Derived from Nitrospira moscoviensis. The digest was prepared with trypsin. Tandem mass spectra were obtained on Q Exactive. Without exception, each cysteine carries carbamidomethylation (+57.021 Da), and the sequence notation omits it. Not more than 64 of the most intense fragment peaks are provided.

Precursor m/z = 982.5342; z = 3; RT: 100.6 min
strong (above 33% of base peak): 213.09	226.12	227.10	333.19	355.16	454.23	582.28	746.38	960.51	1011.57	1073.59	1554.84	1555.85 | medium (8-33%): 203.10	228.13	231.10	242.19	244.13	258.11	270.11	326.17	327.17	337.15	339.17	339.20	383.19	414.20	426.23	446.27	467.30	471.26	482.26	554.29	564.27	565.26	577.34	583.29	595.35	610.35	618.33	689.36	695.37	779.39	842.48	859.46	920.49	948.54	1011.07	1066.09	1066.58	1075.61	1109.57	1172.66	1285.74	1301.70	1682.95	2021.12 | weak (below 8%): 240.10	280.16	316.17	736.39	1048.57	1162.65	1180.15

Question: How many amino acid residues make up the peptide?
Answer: Peptide length = 27 residues.

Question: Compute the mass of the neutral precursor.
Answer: First m/z − 1.00728, then × 3: 2944.581 Da.

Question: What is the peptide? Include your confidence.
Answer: ETLPEQVQPQLKPGDLVLTLGAGDIWK (99%)

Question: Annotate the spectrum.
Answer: 355.16 (int. PEQ), 213.09 (b2-H2O+), 1555.85 (y15+ iso1), 1554.84 (y15+), 746.38 (y7+), 226.12 (int. QP), 227.10 (int. PE), 582.28 (int. PEQVQ), 333.19 (y2+), 960.51 (y9+), 1011.57 (y19++ iso1), 1073.59 (y10+), 454.23 (int. PEQV), 339.20 (int. PQL), 467.30 (int. PQLK), 859.46 (y8+), 337.15 (int. PEQ-H2O), 231.10 (b2+), 1011.07 (y19++), 1066.58 (y20-NH3++), 326.17 (b3-H2O+), 203.10 (a2+), 446.27 (y3+), 482.26 (int. PGDLV), 270.11 (int. PGD), 228.13 (int. QV), 1301.70 (y24++), 383.19 (int. PGDL), 1172.66 (y11+), 1066.09 (y20-H2O++), 618.33 (y5+), 2021.12 (y19+), 689.36 (y6+), 779.39 (b7-H2O+), 595.35 (int. PGDLVL), 1285.74 (y12+), 242.19 (int. LK), 258.11 (int. EQ), 1682.95 (y16+), 240.10 (int. EQ-H2O), 316.17 (y2-NH3+), 736.39 (b13-NH3++), 1180.15 (y22-NH3++)

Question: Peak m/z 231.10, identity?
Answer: What appears at m/z 231.10 is b2+, namely the first 2 residues (ET), charge 1+.

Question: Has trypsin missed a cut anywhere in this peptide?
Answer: No, none.

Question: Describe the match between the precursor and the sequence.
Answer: Using the theoretical m/z of 982.5376, one obtains an error of -3.5 ppm.

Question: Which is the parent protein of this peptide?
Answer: UDP-N-acetylmuramate--L-alanine ligase (murC, A0A0K2G878), residues 460 to 486.